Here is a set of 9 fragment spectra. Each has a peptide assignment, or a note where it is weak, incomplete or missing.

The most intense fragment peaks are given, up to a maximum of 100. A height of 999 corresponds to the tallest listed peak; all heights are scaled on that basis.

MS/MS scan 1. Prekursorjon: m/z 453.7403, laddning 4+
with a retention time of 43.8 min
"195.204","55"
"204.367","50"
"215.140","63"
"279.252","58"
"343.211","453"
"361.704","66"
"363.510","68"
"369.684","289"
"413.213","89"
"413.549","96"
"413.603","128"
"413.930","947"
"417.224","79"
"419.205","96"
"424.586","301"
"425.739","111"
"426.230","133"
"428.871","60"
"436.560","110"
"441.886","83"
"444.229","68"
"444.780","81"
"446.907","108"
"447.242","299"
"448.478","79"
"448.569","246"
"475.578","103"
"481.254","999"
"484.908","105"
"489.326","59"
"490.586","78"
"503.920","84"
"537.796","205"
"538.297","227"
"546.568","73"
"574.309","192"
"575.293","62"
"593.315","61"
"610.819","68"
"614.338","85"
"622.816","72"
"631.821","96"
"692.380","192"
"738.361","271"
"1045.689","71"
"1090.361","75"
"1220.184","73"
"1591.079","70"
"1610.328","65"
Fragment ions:
343.211 → y3 +PAR
575.293 → y5 +S[Dehydrated]Y
738.361 → y6 +Y
369.684 → y6++
426.230 → y7++ +L
417.224 → b9++
481.254 → b10++ +Q
537.796 → b11++ +L
490.586 → b14+++ +YS[Dehydrated]Y
610.819 → b12-NH3++
538.297 → b11++ isotope
Candidates:
#1 HRGPGLASGQLYS[Dehydrated]YPAR (very weak)

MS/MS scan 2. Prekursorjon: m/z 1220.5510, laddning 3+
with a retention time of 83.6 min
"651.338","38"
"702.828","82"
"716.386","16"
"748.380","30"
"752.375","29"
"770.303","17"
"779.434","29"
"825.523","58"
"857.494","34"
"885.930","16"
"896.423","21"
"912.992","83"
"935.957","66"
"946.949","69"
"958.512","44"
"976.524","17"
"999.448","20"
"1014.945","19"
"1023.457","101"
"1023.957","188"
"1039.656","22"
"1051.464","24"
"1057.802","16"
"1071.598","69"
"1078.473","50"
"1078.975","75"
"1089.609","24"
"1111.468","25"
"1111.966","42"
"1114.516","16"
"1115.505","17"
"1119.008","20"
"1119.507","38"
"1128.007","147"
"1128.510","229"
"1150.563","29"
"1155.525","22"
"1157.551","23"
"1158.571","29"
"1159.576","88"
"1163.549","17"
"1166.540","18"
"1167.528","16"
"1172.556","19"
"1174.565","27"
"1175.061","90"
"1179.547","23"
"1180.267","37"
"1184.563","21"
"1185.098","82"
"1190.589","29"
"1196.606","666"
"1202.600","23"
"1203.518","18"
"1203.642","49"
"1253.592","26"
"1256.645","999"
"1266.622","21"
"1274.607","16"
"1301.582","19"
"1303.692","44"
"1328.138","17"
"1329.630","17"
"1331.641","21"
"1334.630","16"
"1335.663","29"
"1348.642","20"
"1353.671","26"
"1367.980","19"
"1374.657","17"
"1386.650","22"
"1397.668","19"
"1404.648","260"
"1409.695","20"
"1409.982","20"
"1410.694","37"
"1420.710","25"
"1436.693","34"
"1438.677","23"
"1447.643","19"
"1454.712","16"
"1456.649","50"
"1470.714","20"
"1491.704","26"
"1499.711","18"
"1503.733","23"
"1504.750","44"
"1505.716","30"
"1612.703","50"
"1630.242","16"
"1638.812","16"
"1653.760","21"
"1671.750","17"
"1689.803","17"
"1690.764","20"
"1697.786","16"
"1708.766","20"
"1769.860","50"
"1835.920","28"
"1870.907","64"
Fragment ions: no ion series assigned
Candidates: unknown

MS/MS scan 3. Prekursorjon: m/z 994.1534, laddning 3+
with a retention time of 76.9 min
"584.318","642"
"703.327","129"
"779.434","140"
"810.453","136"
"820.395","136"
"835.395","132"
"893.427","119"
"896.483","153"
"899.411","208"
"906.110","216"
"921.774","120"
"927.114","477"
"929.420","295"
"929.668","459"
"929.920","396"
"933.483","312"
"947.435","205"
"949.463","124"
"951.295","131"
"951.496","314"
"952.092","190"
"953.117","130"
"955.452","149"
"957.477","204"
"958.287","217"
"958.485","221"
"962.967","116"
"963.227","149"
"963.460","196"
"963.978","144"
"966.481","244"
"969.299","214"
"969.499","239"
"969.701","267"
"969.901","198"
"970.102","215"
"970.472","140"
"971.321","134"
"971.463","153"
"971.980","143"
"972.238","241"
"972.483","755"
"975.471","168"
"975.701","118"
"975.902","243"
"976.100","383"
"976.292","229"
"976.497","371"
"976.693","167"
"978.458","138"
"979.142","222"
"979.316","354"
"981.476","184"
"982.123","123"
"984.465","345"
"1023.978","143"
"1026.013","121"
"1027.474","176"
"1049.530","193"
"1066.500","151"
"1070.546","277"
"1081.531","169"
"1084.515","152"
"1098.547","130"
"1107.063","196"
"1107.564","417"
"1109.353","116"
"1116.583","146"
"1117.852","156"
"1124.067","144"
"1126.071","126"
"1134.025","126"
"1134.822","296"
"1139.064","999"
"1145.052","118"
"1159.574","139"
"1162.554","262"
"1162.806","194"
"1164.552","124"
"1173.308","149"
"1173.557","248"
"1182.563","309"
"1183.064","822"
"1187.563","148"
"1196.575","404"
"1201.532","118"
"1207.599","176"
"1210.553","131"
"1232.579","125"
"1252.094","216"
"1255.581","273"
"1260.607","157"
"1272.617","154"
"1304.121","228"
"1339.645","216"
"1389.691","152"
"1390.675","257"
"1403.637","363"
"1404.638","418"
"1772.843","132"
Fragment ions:
820.395 → y6
933.483 → y7 +L
1070.546 → y8 +H
1207.599 → y9 +H
957.477 → y15++
1026.013 → y16++ +H
1139.064 → y18++ +PE
1196.575 → y19++ +D
1260.607 → y20++ +Q
1304.121 → y21++ +S
1339.645 → y22++ +A
893.427 → y22+++
927.114 → y23+++ +T
703.327 → b7
929.420 → b9 +PE
1066.500 → b10 +H
1772.843 → b16
955.452 → b17++ +H
1023.978 → b18++ +H
1145.052 → b20++ +LE
1081.531 → y17-H2O++
1107.063 → y18-CH4SO++
1187.563 → y19-H2O++
1252.094 → y20-NH3++
972.483 → parent-CH4SO+++
1107.564 → y18-CH4SO++ isotope
Candidates:
#1 SLTASQDPEHSLTEYIHHLEM[Oxidation]IQQR as its M+1 isotope (very strong)
Intensity explained: 30%

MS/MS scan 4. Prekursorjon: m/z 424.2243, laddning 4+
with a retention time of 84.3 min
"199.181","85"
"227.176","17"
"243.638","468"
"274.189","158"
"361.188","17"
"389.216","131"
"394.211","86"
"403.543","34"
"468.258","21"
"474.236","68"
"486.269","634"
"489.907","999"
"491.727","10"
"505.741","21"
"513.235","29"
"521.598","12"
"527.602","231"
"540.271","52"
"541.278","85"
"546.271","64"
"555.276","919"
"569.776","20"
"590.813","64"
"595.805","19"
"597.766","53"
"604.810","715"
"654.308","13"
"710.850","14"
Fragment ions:
274.189 → y2 +VR
389.216 → y3 +D
486.269 → y4 +P
243.638 → y4++
513.235 → y9++
569.776 → y10++ +L
227.176 → b2 +LI
468.258 → y4-H2O
199.181 → a2
Candidates:
#1 LISEILSESVVPDVR, carrying a calcium ion in place of two protons (+37.947 Da) at an undetermined site (weak)

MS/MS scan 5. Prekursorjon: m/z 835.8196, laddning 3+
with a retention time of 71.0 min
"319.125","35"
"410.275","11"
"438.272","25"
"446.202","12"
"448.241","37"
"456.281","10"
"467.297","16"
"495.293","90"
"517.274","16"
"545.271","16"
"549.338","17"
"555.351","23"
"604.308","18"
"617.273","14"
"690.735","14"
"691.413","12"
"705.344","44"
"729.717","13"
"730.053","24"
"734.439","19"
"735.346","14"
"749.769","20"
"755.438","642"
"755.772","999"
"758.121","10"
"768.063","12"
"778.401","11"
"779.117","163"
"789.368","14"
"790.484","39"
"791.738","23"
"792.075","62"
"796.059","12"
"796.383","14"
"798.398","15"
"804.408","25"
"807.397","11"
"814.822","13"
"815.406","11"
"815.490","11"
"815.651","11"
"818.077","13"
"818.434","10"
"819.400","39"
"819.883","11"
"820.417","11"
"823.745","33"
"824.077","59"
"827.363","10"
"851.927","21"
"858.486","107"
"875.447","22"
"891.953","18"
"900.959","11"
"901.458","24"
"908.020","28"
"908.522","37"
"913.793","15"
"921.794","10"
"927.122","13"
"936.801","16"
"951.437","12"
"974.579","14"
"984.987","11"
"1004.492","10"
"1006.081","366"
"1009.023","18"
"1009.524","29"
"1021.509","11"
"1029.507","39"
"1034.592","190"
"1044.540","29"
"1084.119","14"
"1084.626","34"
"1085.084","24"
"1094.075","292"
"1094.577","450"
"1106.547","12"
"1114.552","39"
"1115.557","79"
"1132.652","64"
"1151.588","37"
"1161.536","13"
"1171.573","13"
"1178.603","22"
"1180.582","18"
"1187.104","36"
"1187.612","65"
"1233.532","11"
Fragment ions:
858.486 → y16++
908.020 → y17++ +V
1006.081 → y19++ +PV
1034.592 → y20++ +G
1084.119 → y21++ +V
1132.652 → y22++ +P
755.438 → y22+++
779.117 → y23+++ +A
438.272 → b5
495.293 → b6 +G
691.413 → b8 +PV
790.484 → b9 +V
410.275 → a5
467.297 → a6
755.772 → y22+++ isotope
908.522 → y17++ isotope
1084.626 → y21++ isotope
Candidates:
#1 VAAPVGPVVPTPTVLPM[Oxidation]GAPVPR[Methyl]PR (very weak)

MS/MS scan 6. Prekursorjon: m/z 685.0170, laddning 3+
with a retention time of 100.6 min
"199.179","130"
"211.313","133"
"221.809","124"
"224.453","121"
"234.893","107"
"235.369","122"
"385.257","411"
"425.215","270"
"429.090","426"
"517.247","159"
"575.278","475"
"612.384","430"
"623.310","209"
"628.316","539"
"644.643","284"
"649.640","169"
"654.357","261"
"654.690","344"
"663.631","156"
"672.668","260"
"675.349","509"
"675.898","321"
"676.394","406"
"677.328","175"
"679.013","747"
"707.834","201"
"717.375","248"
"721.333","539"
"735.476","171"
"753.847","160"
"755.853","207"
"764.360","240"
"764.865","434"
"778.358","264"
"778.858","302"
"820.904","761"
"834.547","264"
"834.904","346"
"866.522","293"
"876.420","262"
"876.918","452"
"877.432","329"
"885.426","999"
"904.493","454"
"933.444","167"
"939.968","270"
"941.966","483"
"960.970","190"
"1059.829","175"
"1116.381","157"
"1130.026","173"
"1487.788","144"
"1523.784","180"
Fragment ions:
385.257 → y3 +PIR
612.384 → y5 +NI
904.493 → y7 +YE
764.360 → y13++
820.904 → y14++ +I
885.426 → y15++ +E
941.966 → y16++ +I
628.316 → y16+++
755.853 → y13-NH3++
876.420 → y15-H2O++
876.918 → y15-NH3++
679.013 → parent-H2O+++
764.865 → y13++ isotope
Candidates:
#1 GLIEIISNAAEYENIPIR + a calcium ion in place of two protons (+37.947 Da) (site open) (weak)

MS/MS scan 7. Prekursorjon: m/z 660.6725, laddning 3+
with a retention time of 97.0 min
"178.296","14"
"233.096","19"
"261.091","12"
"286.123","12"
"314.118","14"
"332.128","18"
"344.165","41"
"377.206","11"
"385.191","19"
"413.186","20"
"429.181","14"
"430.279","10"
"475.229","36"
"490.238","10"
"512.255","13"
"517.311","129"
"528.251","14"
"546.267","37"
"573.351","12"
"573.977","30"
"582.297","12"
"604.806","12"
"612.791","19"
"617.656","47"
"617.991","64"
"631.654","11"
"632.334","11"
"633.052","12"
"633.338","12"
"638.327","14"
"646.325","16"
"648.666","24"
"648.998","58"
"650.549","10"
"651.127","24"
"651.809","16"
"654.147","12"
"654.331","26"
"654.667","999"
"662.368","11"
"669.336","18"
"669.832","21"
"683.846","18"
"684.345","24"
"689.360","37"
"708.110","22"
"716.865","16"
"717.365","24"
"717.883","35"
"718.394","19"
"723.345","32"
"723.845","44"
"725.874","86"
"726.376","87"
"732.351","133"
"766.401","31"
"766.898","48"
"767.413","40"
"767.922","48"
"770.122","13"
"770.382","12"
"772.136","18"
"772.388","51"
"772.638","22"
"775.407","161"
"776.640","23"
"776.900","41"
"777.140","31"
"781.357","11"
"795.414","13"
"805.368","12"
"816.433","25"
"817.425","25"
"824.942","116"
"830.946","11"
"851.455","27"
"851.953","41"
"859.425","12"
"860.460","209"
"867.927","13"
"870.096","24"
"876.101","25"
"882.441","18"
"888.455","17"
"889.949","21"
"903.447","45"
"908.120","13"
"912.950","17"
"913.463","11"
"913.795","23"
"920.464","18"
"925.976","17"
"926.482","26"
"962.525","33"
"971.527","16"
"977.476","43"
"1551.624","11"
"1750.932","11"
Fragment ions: no ion series assigned
Candidates: no reliable match

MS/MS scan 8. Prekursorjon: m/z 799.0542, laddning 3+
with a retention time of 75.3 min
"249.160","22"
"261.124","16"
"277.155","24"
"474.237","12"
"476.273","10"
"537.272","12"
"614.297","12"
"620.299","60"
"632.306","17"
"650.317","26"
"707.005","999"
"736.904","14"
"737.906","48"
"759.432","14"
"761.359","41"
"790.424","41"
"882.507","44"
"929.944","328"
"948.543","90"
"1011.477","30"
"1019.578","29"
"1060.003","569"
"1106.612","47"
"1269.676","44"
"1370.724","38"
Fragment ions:
929.944 → y15++
1011.477 → y16++ +Y
1060.003 → y17++ +P
707.005 → y17+++
761.359 → y18+++ +Y
277.155 → b2 +IY
537.272 → b4 +PY
249.160 → a2
Candidates:
#1 IYPYPSSQEDEEWLRPVMR (weak)

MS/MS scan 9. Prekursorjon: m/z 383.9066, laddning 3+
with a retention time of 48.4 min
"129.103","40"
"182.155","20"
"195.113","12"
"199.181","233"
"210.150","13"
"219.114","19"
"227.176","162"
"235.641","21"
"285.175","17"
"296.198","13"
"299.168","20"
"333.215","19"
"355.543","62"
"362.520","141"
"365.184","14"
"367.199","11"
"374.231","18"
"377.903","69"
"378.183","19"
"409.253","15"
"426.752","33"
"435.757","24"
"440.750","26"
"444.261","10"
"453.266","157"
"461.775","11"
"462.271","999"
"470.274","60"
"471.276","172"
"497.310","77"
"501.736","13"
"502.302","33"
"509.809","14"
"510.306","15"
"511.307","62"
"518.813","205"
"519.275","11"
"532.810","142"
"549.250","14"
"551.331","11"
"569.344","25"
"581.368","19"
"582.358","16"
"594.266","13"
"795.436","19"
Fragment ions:
333.215 → y3 +SVK
470.274 → y4 +H
235.641 → y4++
569.344 → y5 +V
285.175 → y5++
426.752 → y8++ +S[Dehydrated]TL
462.271 → y9++ +A
518.813 → y10++ +L
227.176 → b2 +LL
581.368 → b6
409.253 → b8++ +VH
502.302 → b10++ +SV
129.103 → y1-H2O
551.331 → y5-H2O
453.266 → y9-H2O++
509.809 → y10-H2O++
199.181 → a2
377.903 → parent-H2O+++
510.306 → y10-H2O++ isotope
Candidates:
#1 LLAS[Dehydrated]TLVHSVK (moderate)
#2 LLAST[Dehydrated]LVHSVK (very weak)

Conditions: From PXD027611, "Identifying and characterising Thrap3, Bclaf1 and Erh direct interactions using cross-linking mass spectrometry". Sample: Mus musculus. Endogenous BAF complex was immunoprecipitated with an anti-Arid1a antibody from mouse embryonic stem cell nuclear extracts and cross-linked on beads with the MS-cleavable cross-linker DSSO to map protein interaction surfaces. Several independent cross-linking experiments were analysed, revealing cross-links among co-purifying Thrap3, Bclaf1 and Erh. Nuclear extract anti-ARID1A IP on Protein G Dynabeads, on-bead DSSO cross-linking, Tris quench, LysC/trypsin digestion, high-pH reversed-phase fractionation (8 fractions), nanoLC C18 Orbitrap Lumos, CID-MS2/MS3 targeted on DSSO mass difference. Recorded for this sample: strain: mouse embryonic stem cells; material: nuclear extract; treatment: DSSO cross-linking; extract: anti-ARID1A immunoprecipitation, high-pH reversed-phase fractionated. The protease used was trypsin. The spectra come from Orbitrap Fusion Lumos, and fragmentation was by CID.